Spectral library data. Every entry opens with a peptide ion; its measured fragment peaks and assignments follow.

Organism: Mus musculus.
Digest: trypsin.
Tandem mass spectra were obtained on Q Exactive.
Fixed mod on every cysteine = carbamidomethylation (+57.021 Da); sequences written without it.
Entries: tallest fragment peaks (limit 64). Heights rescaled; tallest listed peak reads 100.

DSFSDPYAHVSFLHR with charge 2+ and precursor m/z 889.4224
126.055 = 3.8
129.103 = 8.0
130.066 = 3.8
136.076 = 5.2 [imm. Y]
138.055 = 9.1
147.113 = 4.6
159.092 = 20.8
167.081 = 4.4
175.071 = 7.7 [a2]
175.119 = 45.7 [y1]
185.057 = 3.9 [b2-H2O]
185.092 = 6.2 [internal DP-CO]
197.130 = 3.5
199.182 = 3.8
201.088 = 5.0
201.124 = 6.4
203.067 = 16.4 [b2]
207.114 = 5.2
213.087 = 4.5 [internal DP]
215.139 = 7.6
217.099 = 4.1
233.129 = 23.8 [internal PY-CO]
237.498 = 4.4
261.124 = 16.6 [internal PY]
270.145 = 21.4
288.155 = 6.9
312.177 = 16.6 [y2]
322.140 = 4.7 [a3]
332.125 = 43.5 [b3-H2O]
332.162 = 17.4 [internal PYA]
350.135 = 23.2 [b3]
400.230 = 62.4
419.156 = 5.6 [b4-H2O]
425.263 = 6.1 [y3]
448.251 = 17.5 [y7^2+]
469.223 = 5.8 [internal PYAH]
483.765 = 7.6 [y8^2+]
484.275 = 7.4
534.177 = 5.7
568.289 = 6.3 [internal PYAHV]
572.334 = 7.8 [y4]
584.326 = 7.0
613.827 = 100.0 [y10^2+]
659.364 = 68.8 [y5]
671.343 = 5.6 [y11^2+]
758.434 = 61.8 [y6]
767.900 = 15.6
772.392 = 8.2
857.909 = 6.0
895.489 = 60.9 [y7]
960.467 = 9.6
966.532 = 48.9 [y8]
1075.508 = 23.6
1129.590 = 16.7 [y9]
1209.626 = 8.3 [y10-NH3]
1226.648 = 88.5 [y10]
1289.632 = 22.4
1290.611 = 11.9
1342.686 = 6.5
1428.728 = 15.0
Match confidence: 99%

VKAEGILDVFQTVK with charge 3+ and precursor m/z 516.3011
110.071 = 12.0
120.081 = 74.4 [imm. F]
129.103 = 56.9 [y1-H2O]
130.086 = 17.2 [y1-NH3]
136.076 = 13.0
142.123 = 13.1
143.118 = 17.9
147.113 = 40.6 [y1]
165.103 = 6.0
173.129 = 12.7 [internal TV-CO]
175.119 = 16.0
183.113 = 6.6 [internal TV-H2O]
183.150 = 5.0
187.108 = 30.7 [internal DV-CO]
187.144 = 46.7
197.129 = 11.3
201.087 = 6.7 [internal AE]
201.124 = 16.3 [internal TV]
204.135 = 22.8
215.103 = 6.1 [internal DV]
215.139 = 26.0
228.134 = 6.4
228.171 = 13.3 [b2]
229.118 = 22.6 [internal LD]
230.115 = 5.5 [internal QT]
246.182 = 14.9 [y2]
247.144 = 5.2 [internal VF]
258.108 = 13.0 [internal AEG]
276.135 = 35.8 [internal FQ]
279.206 = 5.0
285.684 = 20.4
311.172 = 5.5
319.161 = 17.7
343.199 = 17.3
347.230 = 39.6 [y3]
357.178 = 5.5
359.171 = 19.1 [internal FQT-H2O]
371.193 = 25.0 [internal AEGI]
377.184 = 11.4 [internal FQT]
414.199 = 17.8
428.249 = 5.7 [b4]
432.246 = 16.7
457.278 = 12.3 [y4-H2O]
458.255 = 17.0
466.238 = 10.7
475.290 = 27.5 [y4]
485.272 = 14.7 [b5]
499.288 = 23.4
509.271 = 6.9
527.281 = 24.6
537.275 = 10.4
570.362 = 14.7 [a6]
573.270 = 10.4
598.357 = 60.4 [b6]
604.348 = 5.7 [y5-H2O]
616.366 = 12.5
622.358 = 100.0 [y5]
703.404 = 21.0
721.423 = 34.0 [y6]
727.402 = 6.2
816.478 = 28.6
826.467 = 36.0 [b8]
836.455 = 57.8 [y7]
917.540 = 11.6
Match confidence: 99%